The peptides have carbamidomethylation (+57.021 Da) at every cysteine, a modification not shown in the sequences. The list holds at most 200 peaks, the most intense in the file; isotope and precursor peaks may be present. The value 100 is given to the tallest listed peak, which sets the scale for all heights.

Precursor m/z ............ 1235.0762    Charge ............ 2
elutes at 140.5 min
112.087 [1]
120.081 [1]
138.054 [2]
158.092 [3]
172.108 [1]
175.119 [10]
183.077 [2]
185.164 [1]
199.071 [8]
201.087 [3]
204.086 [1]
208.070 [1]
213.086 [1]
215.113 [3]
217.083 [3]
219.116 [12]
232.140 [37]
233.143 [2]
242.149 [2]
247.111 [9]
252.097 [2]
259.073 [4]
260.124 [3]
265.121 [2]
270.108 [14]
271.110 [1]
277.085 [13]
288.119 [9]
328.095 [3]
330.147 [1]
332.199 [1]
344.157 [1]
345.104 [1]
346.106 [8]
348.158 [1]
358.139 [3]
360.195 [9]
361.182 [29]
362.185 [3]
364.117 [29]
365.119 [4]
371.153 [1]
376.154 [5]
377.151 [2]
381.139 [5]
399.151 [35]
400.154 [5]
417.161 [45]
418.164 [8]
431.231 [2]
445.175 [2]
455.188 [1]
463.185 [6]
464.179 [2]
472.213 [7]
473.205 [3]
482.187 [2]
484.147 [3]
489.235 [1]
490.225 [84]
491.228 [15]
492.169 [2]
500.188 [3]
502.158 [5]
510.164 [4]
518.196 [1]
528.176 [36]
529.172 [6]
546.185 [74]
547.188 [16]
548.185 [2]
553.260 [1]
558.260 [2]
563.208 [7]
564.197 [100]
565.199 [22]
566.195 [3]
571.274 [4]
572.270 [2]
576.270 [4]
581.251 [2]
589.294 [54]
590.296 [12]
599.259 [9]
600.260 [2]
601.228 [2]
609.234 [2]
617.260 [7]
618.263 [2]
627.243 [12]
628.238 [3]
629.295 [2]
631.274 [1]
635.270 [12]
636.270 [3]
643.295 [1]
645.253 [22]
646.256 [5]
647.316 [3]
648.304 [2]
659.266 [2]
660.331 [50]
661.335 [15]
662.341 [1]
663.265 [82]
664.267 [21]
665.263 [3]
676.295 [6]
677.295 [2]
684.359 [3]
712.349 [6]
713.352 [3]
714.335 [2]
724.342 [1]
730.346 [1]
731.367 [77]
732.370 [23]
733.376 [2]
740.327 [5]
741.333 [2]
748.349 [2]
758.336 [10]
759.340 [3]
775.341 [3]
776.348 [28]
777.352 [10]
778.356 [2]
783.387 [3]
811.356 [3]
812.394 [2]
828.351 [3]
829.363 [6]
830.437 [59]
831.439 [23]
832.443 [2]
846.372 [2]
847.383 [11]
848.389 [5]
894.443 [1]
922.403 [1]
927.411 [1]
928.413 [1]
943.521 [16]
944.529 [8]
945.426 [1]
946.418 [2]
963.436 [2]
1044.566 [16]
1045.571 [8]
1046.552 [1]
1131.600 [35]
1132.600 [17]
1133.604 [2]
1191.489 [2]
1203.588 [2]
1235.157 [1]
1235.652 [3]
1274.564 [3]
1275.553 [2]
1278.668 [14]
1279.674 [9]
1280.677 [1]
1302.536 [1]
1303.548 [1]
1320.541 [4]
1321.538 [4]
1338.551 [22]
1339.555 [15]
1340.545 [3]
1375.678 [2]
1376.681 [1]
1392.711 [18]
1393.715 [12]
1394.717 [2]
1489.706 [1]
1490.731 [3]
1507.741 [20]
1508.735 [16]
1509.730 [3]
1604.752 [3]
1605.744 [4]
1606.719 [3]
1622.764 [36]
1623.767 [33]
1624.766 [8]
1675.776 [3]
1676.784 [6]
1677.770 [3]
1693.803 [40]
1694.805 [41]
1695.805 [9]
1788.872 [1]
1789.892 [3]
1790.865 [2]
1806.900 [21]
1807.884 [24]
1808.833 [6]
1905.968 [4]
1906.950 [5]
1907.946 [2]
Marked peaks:
175.119: y(1)
232.140: y(2)
361.182: y(3)
490.225: y(4)
589.294: y(5)
660.331: y(6)
731.367: y(7)
830.437: y(8)
943.521: y(9)
1044.566: y(10)
1131.600: y(11)
1278.668: y(12)
1392.711: y(13)
1507.741: y(14)
1622.764: y(15)
1693.803: y(16)
1806.900: y(17)
1905.968: y(18)
201.087: b(2)
288.119: b(3)
417.161: b(4)
564.197: b(5)
663.265: b(6)
776.348: b(7)
847.383: b(8)
1191.489: b(11)
1338.551: b(12)
158.092: y(1)-NH3
215.113: y(2)-NH3
344.157: y(3)-NH3
472.213: y(4)-H2O
572.270: y(5)-NH3
714.335: y(7)-NH3
1375.678: y(13)-NH3
1604.752: y(15)-H2O
1605.744: y(15)-NH3
1676.784: y(16)-NH3
1788.872: y(17)-H2O
183.077: b(2)-H2O
270.108: b(3)-H2O
399.151: b(4)-H2O
546.185: b(5)-H2O
645.253: b(6)-H2O
712.349: b(7)-CH4SO
758.336: b(7)-H2O
783.387: b(8)-CH4SO
1320.541: b(12)-H2O
260.124: a(3)
635.270: a(6)
748.349: a(7)
199.071: int. SE-H2O
217.083: int. SE
219.116: int. M(ox)V-CO
242.149: int. VAA
247.111: int. M(ox)V
259.073: int. EM(ox)-H2O
277.085: int. EM(ox)
345.104: int. DDN
346.106: int. SEM(ox)-H2O
360.195: int. M(ox)VL
364.117: int. SEM(ox)
376.154: int. EM(ox)V
431.231: int. M(ox)VLA
463.185: int. SEM(ox)V
464.179: int. DNFS
489.235: int. EM(ox)VL
492.169: int. DDNF
112.087: immonium R-NH3
120.081: immonium F
233.143: y(2) M+1
271.110: b(3)-H2O M+1
362.185: y(3) M+1
365.119: int. SEM(ox) M+1
400.154: b(4)-H2O M+1
418.164: b(4) M+1
491.228: y(4) M+1
547.188: b(5)-H2O M+1
565.199: b(5) M+1
590.296: y(5) M+1
636.270: a(6) M+1
646.256: b(6)-H2O M+1
661.335: y(6) M+1
662.341: y(6) M+2
664.267: b(6) M+1
713.352: b(7)-CH4SO M+1
732.370: y(7) M+1
733.376: y(7) M+2
759.340: b(7)-H2O M+1
777.352: b(7) M+1
778.356: b(7) M+2
831.439: y(8) M+1
832.443: y(8) M+2
848.389: b(8) M+1
944.529: y(9) M+1
1045.571: y(10) M+1
1132.600: y(11) M+1
1133.604: y(11) M+2
1279.674: y(12) M+1
1280.677: y(12) M+2
1321.538: b(12)-H2O M+1
1339.555: b(12) M+1
1376.681: y(13)-NH3 M+1
1393.715: y(13) M+1
1394.717: y(13) M+2
1508.735: y(14) M+1
1509.730: y(14) M+2
1623.767: y(15) M+1
1624.766: y(15) M+2
1694.805: y(16) M+1
1695.805: y(16) M+2
Proposed sequence: (fo)-TASEM(ox)VLADDNFSTIVAAVEEGR 0.90
Chemical formula: C103H165N27O41S; Theoretical neutral mass: 2468.1377 Da; Bond coverage: 21 of 22; Precursor neutral mass: 2468.138 Da; Order taken from the database: T1-A2

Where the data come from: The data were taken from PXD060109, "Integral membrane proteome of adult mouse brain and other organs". Species of origin: Mus musculus. Recorded for this sample: genotype: wild type; material: skeletal muscle; extract: integral membrane fraction (carbonate-extracted); time: adult. Proteolytic enzyme: trypsin.